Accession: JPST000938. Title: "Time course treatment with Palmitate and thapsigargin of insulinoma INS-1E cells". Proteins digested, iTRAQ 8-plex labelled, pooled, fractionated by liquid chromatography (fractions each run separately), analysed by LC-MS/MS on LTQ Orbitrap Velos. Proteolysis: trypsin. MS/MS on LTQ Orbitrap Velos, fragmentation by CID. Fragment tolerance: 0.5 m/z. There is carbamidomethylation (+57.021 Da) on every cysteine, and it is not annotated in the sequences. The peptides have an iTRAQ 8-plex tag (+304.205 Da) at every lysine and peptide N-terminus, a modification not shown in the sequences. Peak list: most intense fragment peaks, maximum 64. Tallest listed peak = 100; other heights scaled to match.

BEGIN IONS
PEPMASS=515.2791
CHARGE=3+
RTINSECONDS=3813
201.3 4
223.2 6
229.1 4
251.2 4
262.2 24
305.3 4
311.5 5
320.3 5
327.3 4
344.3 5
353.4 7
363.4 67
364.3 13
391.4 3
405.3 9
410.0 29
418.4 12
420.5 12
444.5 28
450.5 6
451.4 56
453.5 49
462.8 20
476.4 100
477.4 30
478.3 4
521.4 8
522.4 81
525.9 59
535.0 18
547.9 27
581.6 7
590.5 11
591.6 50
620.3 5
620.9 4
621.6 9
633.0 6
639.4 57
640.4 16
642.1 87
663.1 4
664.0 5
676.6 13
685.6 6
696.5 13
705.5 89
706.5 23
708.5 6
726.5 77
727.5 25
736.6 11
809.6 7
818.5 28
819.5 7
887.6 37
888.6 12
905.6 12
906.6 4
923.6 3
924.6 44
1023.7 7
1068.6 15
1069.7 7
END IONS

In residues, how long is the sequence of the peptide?
11 residues.

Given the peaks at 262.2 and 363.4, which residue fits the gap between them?
The gap equals 101.2 and corresponds to threonine (T), which has a residue mass of 101.0.

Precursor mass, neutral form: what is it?
1542.815 Da, found by subtracting 1.00728 from the m/z and multiplying the difference by 3.

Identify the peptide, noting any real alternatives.
GDLDISYITSR
Assignment confidence: 99%

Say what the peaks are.
y(2)	262.2
y(3)	363.4
y(4)	476.4
y(5)	639.4
y(5)++	320.3
y(6)	726.5
y(7)++	420.5
b(3)	590.5
b(4)	705.5
b(5)	818.5
b(5)++	410.0
b(6)	905.6
b(6)++	453.5
b(7)	1068.6
b(8)++	591.6
b(9)++	642.1
b(10)++	685.6
y(6)-H2O	708.5
b(6)-H2O	887.6
b(6)-H2O++	444.5
b(9)-H2O++	633.0
b(10)-H2O++	676.6
y(3) isotope	364.3
y(5) isotope	640.4
b(4) isotope	706.5
y(6) isotope	727.5
b(5) isotope	819.5
b(6)-H2O isotope	888.6
b(6) isotope	906.6
b(7) isotope	1069.7

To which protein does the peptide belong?
Cyclin-G-associated kinase (Gak, P97874, Rattus norvegicus), residues 404 to 414.

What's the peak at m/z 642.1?
m/z 642.1 is due to b(9)++, that is, the first 9 residues (GDLDISYIT), charge 2+.

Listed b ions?
b3, b4, b5, b6, b7, b8, b9 and b10.